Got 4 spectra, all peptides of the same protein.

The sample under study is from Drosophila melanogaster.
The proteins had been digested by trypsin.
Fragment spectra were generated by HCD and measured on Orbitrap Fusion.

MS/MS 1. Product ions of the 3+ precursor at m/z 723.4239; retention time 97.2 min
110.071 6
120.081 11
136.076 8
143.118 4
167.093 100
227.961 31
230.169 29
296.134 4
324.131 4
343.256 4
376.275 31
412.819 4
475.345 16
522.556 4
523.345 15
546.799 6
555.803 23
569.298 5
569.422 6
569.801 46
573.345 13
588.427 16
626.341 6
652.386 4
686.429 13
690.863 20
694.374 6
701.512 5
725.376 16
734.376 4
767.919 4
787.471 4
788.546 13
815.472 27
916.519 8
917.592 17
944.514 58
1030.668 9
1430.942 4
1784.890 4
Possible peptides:
1) (tmt)-ITELEEH(cam)IESLIVK(tmt) (confidence 90%)
Labelled peaks: H immonium 110.071; whole tag 230.169; internal EH(cam)-CO 296.134; internal EH(cam) 324.131; b1 343.256; y1 376.275; y2 475.345; b7(2+) 569.801; b3 573.345; y3 588.427; b8(2+) 626.341; b4 686.429; b9(2+) 690.863; y4 701.512; b10-H2O(2+) 725.376; b10(2+) 734.376; a5 787.471; y5 788.546; b5 815.472; a6 916.519; y6 917.592; b6 944.514; y7 1030.668

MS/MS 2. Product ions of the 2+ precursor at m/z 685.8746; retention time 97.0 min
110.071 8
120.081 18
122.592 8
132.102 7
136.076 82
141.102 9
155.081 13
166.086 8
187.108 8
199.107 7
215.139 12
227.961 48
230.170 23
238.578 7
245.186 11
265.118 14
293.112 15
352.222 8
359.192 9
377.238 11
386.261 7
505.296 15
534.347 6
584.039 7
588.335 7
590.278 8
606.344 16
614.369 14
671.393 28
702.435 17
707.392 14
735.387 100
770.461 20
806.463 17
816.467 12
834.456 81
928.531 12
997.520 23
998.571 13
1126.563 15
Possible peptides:
1) (tmt)-FQTEVYELL (confidence 99%)
Labelled peaks: F immonium 120.081; y1 132.102; Y immonium 136.076; whole tag 230.170; y2 245.186; internal YE-CO 265.118; internal YE 293.112; b1 377.238; b2 505.296; b3-H2O 588.335; b3 606.344; a4 707.392; b4 735.387; a5 806.463; b5 834.456; b6 997.520; b7 1126.563

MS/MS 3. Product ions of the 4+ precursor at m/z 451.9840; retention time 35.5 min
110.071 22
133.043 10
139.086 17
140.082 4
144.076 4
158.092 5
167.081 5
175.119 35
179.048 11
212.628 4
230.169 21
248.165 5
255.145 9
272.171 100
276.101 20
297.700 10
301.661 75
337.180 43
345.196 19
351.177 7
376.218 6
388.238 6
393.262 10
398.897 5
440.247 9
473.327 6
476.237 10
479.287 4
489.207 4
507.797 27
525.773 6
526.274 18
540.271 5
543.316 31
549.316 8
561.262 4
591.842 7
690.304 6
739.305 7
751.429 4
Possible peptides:
1) (tmt)-H(cam)VVEQVHEEQER (confidence 85%)
2) something unlisted (confidence 15%)
Labelled peaks: H immonium 110.071; y1-NH3 158.092; y1 175.119; b1(2+) 212.628; whole tag 230.169; b4(2+) 376.218; b5(2+) 440.247; y4 561.262; y5 690.304; b4 751.429

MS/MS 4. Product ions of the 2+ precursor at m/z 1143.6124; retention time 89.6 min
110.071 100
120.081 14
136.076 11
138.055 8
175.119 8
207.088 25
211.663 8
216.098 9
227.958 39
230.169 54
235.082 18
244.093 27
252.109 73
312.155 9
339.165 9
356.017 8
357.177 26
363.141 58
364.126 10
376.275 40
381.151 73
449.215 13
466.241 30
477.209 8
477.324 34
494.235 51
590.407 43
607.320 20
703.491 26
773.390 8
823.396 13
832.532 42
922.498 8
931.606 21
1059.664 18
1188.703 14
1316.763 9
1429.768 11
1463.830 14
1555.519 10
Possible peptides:
1) HNEIITDFQEQVEILTK(tmt) (confidence 99%)
Labelled peaks: H immonium 110.071; F immonium 120.081; internal NE-CO 216.098; whole tag 230.169; b2-NH3 235.082; internal NE 244.093; b2 252.109; internal NEI-H2O 339.165; internal NEI 357.177; b3-H2O 363.141; b3-NH3 364.126; y1 376.275; b3 381.151; a4 466.241; b4-NH3 477.209; y2 477.324; b4 494.235; y3 590.407; b5 607.320; y4 703.491; b7 823.396; y5 832.532; y6 931.606; y7 1059.664; y8 1188.703; y9 1316.763; y10 1463.830

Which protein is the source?
Paramyosin, long form (Prm, P35415).

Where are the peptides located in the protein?
HNEIITDFQEQVEILTK (125-141), FQTEVYELL (153-161), ITELEEHIESLIVK (326-339), HVVEQVHEEQER (694-705).

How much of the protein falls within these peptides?
They cover 6% of the protein, 52 of its 879 residues.